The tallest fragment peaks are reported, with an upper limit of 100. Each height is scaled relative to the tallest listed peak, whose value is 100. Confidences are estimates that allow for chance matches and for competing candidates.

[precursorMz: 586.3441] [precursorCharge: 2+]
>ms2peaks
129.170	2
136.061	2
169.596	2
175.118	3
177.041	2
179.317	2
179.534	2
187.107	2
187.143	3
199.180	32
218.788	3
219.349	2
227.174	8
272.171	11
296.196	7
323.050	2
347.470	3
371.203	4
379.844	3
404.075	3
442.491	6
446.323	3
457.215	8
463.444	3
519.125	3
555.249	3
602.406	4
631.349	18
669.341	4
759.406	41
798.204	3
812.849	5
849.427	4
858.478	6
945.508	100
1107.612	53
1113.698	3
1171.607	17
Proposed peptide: LISVQTNQIR
Estimated confidence: 99%
Modifications: none
Formula: C50H90N16O16
Matched intensity: 58%
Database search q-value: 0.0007
Precursor neutral mass: 1170.674 Da
Fragment assignments:
y1 +R: 175.118
y5: 631.349
y6 +Q: 759.406
y7 +V: 858.478
y8 +S: 945.508
b2 +LI: 227.174
y6-H2O(2+): 371.203
b3-H2O: 296.196
a2: 199.180
int(SV): 187.107

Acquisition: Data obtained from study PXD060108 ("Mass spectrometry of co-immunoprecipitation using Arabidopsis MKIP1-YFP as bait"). Sample origin: Arabidopsis thaliana. Experimental condition: strain: Col-0; extract: anti-YFP co-immunoprecipitate. Cleavage enzyme: trypsin. MS instrument: Q Exactive. Fragments with a clear isotope pattern were recalculated as singly charged ions.